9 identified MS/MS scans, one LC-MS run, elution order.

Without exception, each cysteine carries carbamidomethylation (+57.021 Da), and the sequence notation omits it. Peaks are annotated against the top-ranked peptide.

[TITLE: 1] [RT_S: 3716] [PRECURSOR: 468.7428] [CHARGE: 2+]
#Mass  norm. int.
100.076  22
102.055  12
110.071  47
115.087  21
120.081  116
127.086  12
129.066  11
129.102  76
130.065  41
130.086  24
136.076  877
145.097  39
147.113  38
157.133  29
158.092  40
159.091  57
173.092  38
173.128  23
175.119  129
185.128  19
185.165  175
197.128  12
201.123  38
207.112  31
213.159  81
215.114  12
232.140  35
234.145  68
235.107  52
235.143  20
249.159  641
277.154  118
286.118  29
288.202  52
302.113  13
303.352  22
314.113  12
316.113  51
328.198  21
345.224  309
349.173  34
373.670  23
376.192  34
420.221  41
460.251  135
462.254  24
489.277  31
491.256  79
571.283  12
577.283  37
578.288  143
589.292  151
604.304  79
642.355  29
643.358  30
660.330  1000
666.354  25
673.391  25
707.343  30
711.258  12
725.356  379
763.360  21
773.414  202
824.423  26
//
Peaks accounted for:
175.119  y1
232.140  y2
345.224  y3
460.251  y4
589.292  y5
660.330  y6
773.414  y7
277.154  b2
158.092  y1-NH3
215.114  y2-NH3
328.198  y3-NH3
571.283  y5-H2O
249.159  a2
157.133  int LA-CO
185.128  int LA
316.113  int AED
102.055  Imm-E
136.076  Imm-Y
Putative peptide: YLAEDLGR
Confidence: near certain, 99%
Next best: -

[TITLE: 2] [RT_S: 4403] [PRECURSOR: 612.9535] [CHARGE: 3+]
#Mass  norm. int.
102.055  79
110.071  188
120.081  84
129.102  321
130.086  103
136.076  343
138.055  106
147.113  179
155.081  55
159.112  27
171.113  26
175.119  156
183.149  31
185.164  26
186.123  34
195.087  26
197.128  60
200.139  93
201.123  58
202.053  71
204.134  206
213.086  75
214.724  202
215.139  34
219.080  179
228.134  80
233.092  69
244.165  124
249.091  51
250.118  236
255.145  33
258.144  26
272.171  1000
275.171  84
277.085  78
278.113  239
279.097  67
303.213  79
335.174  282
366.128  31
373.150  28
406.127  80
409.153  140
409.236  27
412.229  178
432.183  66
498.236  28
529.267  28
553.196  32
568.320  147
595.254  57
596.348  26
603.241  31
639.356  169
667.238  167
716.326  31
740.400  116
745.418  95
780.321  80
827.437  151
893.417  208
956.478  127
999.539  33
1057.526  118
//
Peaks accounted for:
147.113  y1
275.171  y3
412.229  y4
568.320  y6
639.356  y7
740.400  y8
827.437  y9
956.478  y10
1057.526  y11
529.267  y11 2+
277.085  b2
406.127  b3
553.196  b4
667.238  b5
780.321  b6
129.102  y1-H2O
130.086  y1-NH3
200.139  y2-H2O
201.123  y2-NH3
258.144  y3-NH3
213.086  b2-CH4SO
603.241  b5-CH4SO
716.326  b6-CH4SO
249.091  a2
228.134  int AGV
102.055  Imm-E
110.071  Imm-H
120.081  Imm-F
Putative peptide: M[Oxidation]EEFNITESTAGVHGAK
Confidence: near certain, 99%
Next best: -

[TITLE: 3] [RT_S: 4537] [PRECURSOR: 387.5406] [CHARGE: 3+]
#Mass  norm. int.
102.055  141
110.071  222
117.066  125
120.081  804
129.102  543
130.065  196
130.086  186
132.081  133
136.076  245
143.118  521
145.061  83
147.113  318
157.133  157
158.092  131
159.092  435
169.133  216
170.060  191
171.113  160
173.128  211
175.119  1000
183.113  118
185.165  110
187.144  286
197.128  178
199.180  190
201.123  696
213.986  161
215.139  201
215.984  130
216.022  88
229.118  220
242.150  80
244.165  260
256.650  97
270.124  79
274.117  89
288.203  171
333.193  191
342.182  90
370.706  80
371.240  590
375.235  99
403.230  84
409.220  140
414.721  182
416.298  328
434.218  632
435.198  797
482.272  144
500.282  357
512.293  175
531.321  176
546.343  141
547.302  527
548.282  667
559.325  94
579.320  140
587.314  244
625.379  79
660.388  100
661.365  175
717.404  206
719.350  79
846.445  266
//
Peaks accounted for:
147.113  y1
416.298  y3
531.321  y4
717.404  y5
846.445  y6
145.061  b2
129.102  y1-H2O
130.086  y1-NH3
414.721  y6-H2O 2+
117.066  a2
102.055  Imm-E
159.092  Imm-W
Putative peptide: GSGIEWDLRK
Confidence: very likely, 90%
Next best: -

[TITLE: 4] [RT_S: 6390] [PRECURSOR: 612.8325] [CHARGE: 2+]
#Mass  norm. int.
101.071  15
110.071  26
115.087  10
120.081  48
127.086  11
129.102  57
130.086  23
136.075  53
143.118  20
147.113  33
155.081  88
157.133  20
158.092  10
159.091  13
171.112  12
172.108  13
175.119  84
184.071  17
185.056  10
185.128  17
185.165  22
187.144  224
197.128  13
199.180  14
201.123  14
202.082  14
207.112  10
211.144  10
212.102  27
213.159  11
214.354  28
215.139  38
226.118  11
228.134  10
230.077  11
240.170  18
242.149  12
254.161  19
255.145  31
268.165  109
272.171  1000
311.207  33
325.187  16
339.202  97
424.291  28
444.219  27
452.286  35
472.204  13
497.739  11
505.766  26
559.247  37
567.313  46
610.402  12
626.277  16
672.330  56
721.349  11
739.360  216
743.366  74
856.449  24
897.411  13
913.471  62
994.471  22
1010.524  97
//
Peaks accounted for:
175.119  y1
272.171  y2
444.219  y4
559.247  y5
672.330  y6
743.366  y7
856.449  y8
913.471  y9
1010.524  y10
505.766  y10 2+
215.139  b2
158.092  y1-NH3
254.161  y2-H2O
255.145  y2-NH3
197.128  b2-H2O
187.144  a2
127.086  int PG-CO
143.118  int GL-CO
155.081  int PG
157.133  int LA-CO
171.112  int GL
185.128  int LA
211.144  int LP
242.149  int GLA
268.165  int LPG
339.202  int PGLA
452.286  int PGLAL
567.313  int PGLALD
Putative peptide: TLPGLALDGDPR
Confidence: near certain, 99%
Next best: -

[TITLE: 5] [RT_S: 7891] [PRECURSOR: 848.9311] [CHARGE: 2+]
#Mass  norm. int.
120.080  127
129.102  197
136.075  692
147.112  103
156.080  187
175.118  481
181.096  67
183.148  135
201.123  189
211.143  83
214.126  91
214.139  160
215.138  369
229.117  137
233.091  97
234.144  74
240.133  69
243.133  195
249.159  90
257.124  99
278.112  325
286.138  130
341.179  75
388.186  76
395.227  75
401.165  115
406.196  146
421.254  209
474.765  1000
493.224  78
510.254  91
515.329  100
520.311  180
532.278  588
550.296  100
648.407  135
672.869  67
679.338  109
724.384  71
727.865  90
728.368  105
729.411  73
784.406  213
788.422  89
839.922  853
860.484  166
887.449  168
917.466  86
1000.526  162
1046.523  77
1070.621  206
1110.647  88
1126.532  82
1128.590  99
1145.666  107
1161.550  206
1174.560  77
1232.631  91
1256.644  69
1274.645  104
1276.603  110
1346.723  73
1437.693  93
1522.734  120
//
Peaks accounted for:
175.118  y1
421.254  y3
550.296  y4
679.338  y5
474.765  y7 2+
532.278  y8 2+
727.865  y11 2+
784.406  y12 2+
243.133  b2
406.196  b3
1276.603  b10
1522.734  b12
1046.523  y8-NH3
1161.550  y9-NH3
1437.693  y11-NH3
388.186  b3-H2O
215.138  a2
839.922  precursor-H2O 2+
201.123  int ID-CO
229.117  int ID
120.080  Imm-F
136.075  Imm-Y
728.368  y11 2+ isotope
Putative peptide: EIYIDDLREEFVR
Confidence: near certain, 99%
Next best: -

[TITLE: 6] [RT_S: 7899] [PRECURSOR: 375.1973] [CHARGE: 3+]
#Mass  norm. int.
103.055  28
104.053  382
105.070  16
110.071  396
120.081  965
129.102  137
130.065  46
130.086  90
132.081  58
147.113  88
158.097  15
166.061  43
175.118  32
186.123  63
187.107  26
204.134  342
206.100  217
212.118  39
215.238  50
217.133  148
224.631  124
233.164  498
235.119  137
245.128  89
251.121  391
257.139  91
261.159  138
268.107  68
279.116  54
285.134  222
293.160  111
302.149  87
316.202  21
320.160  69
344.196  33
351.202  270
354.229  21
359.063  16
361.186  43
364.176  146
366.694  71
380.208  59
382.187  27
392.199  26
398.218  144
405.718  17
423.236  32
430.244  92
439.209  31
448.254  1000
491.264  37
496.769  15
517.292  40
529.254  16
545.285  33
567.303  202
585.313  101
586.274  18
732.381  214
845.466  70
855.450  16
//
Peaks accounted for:
147.113  y1
204.134  y2
351.202  y3
448.254  y4
224.631  y4 2+
585.313  y5
293.160  y5 2+
732.381  y6
366.694  y6 2+
845.466  y7
423.236  y7 2+
496.769  y8 2+
279.116  b2
392.199  b3
129.102  y1-H2O
130.086  y1-NH3
186.123  y2-H2O
187.107  y2-NH3
430.244  y4-H2O
251.121  a2
217.133  int PF-CO
233.164  int FL-CO
235.119  int HP
245.128  int PF
257.139  int FH-CO
261.159  int FL
285.134  int FH
302.149  int PFG
382.187  int FHP
398.218  int LFH
439.209  int HPFG
529.254  int FHPF
545.285  int FLFH
104.053  Imm-M
110.071  Imm-H
120.081  Imm-F
Putative peptide: MFLFHPFGK
Confidence: near certain, 99%
Next best: -

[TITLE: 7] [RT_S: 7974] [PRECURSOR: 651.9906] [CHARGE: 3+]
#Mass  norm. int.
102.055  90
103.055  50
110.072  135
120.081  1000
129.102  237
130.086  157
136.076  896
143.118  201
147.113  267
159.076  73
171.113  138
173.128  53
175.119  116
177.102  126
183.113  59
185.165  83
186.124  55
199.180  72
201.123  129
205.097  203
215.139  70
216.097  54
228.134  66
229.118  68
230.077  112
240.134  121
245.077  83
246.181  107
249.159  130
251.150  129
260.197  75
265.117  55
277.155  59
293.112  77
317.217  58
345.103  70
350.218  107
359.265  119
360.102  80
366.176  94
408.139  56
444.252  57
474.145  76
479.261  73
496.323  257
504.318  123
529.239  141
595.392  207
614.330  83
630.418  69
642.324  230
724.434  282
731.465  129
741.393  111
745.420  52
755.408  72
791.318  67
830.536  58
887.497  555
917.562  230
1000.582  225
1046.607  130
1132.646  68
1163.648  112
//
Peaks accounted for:
147.113  y1
246.181  y2
359.265  y3
496.323  y4
595.392  y5
724.434  y6
887.497  y7
444.252  y7 2+
1000.582  y8
1163.648  y9
205.097  b2
791.318  b7
129.102  y1-H2O
130.086  y1-NH3
529.239  b5-H2O
177.102  a2
143.118  int GL-CO
171.113  int GL
201.123  int EV-CO
228.134  int LN
229.118  int EV
230.077  int ND
245.077  int DE
249.159  int YL-CO
251.150  int HI
265.117  int EY-CO
277.155  int YL
293.112  int EY
345.103  int NDD
350.218  int VHI
360.102  int DDE
366.176  int EVH
408.139  int DEY
474.145  int NDDE
479.261  int EVHI
102.055  Imm-E
110.072  Imm-H
120.081  Imm-F
136.076  Imm-Y
Putative peptide: FGLNDDEYLYEVHIVK
Confidence: near certain, 99%
Next best: -

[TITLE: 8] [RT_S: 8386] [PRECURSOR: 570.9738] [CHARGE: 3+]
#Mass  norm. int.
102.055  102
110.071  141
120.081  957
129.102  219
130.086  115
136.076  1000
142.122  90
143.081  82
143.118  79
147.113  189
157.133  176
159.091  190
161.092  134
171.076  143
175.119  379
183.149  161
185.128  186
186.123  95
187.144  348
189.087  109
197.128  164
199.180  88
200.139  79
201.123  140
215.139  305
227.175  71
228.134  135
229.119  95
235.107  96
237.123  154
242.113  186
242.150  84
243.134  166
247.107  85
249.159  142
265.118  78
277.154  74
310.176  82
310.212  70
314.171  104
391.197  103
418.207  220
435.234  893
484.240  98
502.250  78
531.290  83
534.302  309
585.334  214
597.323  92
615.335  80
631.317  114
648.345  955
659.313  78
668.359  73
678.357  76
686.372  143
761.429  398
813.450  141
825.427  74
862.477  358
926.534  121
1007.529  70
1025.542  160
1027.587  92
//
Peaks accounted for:
175.119  y1
435.234  y3
534.302  y4
648.345  y5
761.429  y6
862.477  y7
1025.542  y8
189.087  b2
502.250  b5
615.335  b6
686.372  b7
418.207  y3-NH3
631.317  y5-NH3
1007.529  y8-H2O
171.076  b2-H2O
242.113  b3-H2O
484.240  b5-H2O
597.323  b6-H2O
668.359  b7-H2O
161.092  a2
157.133  int AL-CO
185.128  int AL
187.144  int TL-CO
197.128  int VP
200.139  int LN-CO
215.139  int TL
228.134  int LN
235.107  int AY
237.123  int YT-CO
243.134  int LE
247.107  int YT-H2O
265.118  int YT
314.171  int ALE
102.055  Imm-E
136.076  Imm-Y
Putative peptide: TSALELAYTLNVPYR
Confidence: near certain, 99%
Next best: -

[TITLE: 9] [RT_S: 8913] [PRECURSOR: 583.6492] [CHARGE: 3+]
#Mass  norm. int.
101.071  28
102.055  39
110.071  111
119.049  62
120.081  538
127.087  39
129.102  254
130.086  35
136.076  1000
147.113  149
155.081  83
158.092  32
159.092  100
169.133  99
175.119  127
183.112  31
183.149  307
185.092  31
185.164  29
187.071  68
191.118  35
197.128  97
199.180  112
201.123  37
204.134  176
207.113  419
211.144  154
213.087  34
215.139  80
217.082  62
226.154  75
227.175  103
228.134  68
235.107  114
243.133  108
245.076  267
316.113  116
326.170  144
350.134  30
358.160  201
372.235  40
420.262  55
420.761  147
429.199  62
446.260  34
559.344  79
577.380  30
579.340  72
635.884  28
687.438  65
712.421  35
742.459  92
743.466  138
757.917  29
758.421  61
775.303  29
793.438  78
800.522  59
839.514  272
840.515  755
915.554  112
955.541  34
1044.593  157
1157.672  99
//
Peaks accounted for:
147.113  y1
204.134  y2
446.260  y4
559.344  y5
687.438  y6
800.522  y7
915.554  y8
1044.593  y9
1157.672  y10
579.340  y10 2+
635.884  y11 2+
757.917  y13 2+
793.438  y14 2+
235.107  b2
350.134  b3
129.102  y1-H2O
130.086  y1-NH3
207.113  a2
316.113  int ADE
358.160  int DEL
429.199  int ADEL
102.055  Imm-E
136.076  Imm-Y
Putative peptide: YADELLEDLKLLEGK
Confidence: near certain, 99%
Next best: -

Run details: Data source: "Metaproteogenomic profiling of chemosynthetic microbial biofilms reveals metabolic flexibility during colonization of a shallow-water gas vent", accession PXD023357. Sample conditions: organism: microbial mat metagenome (Epsilon- and Gammaproteobacteria); material: filamentous microbial biofilm; setting: shallow-water marine gas vent, about 3 m depth; extract: total protein, Laemmli buffer and urea, in-gel trypsin digest; method: label-free nanoLC-MS/MS, C18, Q Exactive HF, data-dependent acquisition. The digesting enzyme was trypsin.